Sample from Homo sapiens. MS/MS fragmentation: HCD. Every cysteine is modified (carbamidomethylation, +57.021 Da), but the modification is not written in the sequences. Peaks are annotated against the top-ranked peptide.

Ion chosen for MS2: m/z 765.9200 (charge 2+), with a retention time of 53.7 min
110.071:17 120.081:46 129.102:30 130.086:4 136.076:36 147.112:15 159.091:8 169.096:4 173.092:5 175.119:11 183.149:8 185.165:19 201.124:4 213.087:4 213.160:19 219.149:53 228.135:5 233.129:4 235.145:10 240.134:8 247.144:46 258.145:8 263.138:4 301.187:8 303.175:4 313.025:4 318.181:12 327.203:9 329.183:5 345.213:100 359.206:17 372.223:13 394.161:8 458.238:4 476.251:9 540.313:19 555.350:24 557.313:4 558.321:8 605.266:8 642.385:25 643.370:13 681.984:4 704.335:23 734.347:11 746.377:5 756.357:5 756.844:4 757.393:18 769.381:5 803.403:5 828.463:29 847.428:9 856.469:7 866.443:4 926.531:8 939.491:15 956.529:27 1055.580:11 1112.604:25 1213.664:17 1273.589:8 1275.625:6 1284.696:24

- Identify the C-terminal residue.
  K, that is, lysine.

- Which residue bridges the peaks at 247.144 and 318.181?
  Subtraction gives 71.037, which matches the residue mass of alanine (A) (71.037).

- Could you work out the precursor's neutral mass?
  1529.825 Da = 2 × (m/z − 1.00728).

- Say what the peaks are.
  [(147.112, "y1"), (345.213, "y3"), (555.350, "y5"), (642.385, "y6"), (828.463, "y7"), (956.529, "y8"), (1055.580, "y9"), (1112.604, "y10"), (1213.664, "y11"), (1284.696, "y12"), (247.144, "b2"), (318.181, "b3"), (476.251, "b5"), (129.102, "y1-H2O"), (130.086, "y1-NH3"), (327.203, "y3-H2O"), (939.491, "y8-NH3"), (458.238, "b5-H2O"), (557.313, "b6-H2O"), (219.149, "a2"), (173.092, "internal AT"), (228.135, "internal VQ"), (240.134, "internal TGV-H2O"), (258.145, "internal TGV"), (329.183, "internal ATGV"), (120.081, "Imm-F"), (159.091, "Imm-W")]

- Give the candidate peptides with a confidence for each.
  {"VFATGVQWSPIPTK": 0.99}